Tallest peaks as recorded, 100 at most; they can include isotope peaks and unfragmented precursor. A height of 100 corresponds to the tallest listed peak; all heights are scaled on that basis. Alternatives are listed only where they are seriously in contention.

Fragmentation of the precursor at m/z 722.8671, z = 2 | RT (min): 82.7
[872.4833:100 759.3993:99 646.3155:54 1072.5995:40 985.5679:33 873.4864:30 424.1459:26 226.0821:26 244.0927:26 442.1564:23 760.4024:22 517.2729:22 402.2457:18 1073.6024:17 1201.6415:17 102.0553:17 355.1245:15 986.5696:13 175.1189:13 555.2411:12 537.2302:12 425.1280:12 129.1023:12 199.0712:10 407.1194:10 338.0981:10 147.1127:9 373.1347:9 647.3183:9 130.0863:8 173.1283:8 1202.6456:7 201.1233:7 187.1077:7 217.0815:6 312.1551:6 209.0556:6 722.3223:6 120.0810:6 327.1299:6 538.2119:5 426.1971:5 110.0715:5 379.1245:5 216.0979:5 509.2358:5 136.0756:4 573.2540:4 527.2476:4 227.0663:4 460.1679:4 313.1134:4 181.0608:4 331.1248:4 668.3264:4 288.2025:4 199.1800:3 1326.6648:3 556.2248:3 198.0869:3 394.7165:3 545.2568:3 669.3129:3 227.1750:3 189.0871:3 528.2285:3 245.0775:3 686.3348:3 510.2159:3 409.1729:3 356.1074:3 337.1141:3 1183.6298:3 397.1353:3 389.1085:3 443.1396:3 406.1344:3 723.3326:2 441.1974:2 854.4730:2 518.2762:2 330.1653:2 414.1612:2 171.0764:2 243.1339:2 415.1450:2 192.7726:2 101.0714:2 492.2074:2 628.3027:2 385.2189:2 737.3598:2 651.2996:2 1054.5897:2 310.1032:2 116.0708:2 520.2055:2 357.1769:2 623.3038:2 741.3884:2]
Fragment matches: [(175.1189, "y1 +R"), (288.2025, "y2 +I"), (402.2457, "y3 +N"), (517.2729, "y4 +D"), (646.3155, "y5 +E"), (759.3993, "y6 +L"), (872.4833, "y7 +L"), (985.5679, "y8 +L"), (1072.5995, "y9 +S"), (1201.6415, "y10 +E"), (244.0927, "b2 +EN"), (373.1347, "b3 +E"), (460.1679, "b4 +S"), (573.2540, "b5 +L"), (686.3348, "b6 +L"), (385.2189, "y3-17"), (628.3027, "y5-18"), (741.3884, "y6-18"), (854.4730, "y7-18"), (1054.5897, "y9-18"), (1183.6298, "y10-18"), (226.0821, "b2-18"), (227.0663, "b2-17"), (355.1245, "b3-18"), (356.1074, "b3-17"), (442.1564, "b4-18"), (443.1396, "b4-17"), (555.2411, "b5-18"), (556.2248, "b5-17"), (668.3264, "b6-18"), (669.3129, "b6-17"), (102.0553, "a1"), (216.0979, "a2"), (545.2568, "a5"), (173.1283, "int. SL-28"), (189.0871, "int. ES-28"), (199.0712, "int. ES-18"), (199.1800, "int. LL-28"), (201.1233, "int. SL"), (217.0815, "int. ES"), (227.1750, "int. LL"), (243.1339, "int. LE"), (245.0775, "int. ED"), (312.1551, "int. ESL-18"), (313.1134, "int. NES-18"), (330.1653, "int. ESL"), (331.1248, "int. NES"), (518.2762, "y4 M+1"), (647.3183, "y5 M+1"), (760.4024, "y6 M+1"), (873.4864, "y7 M+1"), (986.5696, "y8 M+1"), (1073.6024, "y9 M+1"), (1202.6456, "y10 M+1")]
Peptide: ENESLLLEDNIR 0.99
Chemical formula: C60H101N17O24; Calculated mass: 1443.7205 Da; Precursor error: -0.6 ppm; Explained intensity: 76%; Measured neutral mass: 1443.720 Da

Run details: Derived from Homo sapiens. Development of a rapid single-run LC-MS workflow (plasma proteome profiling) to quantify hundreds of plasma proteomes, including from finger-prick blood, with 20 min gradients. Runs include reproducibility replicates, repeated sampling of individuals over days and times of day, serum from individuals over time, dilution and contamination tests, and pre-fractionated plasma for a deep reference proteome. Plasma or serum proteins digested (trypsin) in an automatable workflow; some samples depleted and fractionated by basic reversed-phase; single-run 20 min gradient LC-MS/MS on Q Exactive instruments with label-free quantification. Acquired with HCD fragmentation.